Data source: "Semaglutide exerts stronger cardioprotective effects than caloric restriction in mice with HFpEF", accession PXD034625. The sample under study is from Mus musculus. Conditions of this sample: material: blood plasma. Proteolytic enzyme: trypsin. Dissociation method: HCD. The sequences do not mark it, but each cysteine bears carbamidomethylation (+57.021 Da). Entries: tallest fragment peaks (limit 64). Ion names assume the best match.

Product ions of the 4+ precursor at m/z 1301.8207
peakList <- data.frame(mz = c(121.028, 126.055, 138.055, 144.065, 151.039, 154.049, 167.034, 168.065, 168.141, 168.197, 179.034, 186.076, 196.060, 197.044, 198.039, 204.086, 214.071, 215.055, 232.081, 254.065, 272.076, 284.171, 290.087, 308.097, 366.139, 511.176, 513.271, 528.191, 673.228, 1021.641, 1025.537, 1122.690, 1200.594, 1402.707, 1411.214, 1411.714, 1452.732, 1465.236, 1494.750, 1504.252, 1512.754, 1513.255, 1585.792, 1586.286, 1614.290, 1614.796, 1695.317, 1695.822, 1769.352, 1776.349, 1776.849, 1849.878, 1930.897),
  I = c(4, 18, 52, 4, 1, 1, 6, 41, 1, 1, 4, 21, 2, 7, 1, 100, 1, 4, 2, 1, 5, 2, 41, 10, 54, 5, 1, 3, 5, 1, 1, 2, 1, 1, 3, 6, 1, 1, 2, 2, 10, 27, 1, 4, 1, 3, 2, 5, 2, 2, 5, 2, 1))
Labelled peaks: nothing assigned
Rank 1: no confident match